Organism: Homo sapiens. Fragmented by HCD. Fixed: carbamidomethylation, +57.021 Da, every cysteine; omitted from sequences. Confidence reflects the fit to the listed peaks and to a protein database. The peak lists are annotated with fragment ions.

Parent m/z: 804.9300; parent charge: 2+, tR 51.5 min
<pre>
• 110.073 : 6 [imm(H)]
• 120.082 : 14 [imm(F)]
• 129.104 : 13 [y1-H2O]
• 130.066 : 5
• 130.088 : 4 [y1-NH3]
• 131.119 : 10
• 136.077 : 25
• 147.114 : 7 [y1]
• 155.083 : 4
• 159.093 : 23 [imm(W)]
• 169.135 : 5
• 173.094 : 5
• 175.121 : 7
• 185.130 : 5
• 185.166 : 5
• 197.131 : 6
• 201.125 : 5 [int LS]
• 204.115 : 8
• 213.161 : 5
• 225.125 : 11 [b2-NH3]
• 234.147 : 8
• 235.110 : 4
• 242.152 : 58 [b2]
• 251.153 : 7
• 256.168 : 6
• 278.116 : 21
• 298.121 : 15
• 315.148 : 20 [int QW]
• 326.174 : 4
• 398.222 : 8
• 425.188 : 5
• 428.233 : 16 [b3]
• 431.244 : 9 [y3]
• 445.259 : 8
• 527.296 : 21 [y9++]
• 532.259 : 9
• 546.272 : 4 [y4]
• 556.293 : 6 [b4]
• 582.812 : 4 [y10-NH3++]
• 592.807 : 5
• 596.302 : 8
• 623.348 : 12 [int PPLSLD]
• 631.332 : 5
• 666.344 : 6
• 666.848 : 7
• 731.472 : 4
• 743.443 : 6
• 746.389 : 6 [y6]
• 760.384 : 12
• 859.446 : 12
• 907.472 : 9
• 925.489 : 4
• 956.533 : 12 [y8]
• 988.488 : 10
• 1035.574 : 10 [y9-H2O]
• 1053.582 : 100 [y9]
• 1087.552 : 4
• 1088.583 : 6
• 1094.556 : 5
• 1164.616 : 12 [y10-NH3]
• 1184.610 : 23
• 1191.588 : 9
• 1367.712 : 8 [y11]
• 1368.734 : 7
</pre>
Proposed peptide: LQWQPPLSLDHFK [probable]
Calculated mass: 1607.8460 Da; Error: -0.4 ppm; Explained intensity: 54%; Backbone bonds with an ion: 8 of 12; Observed mass: 1607.845 Da; Stretches of unproven order: L1-Q2, P6-L7, S8-L9, H11-F12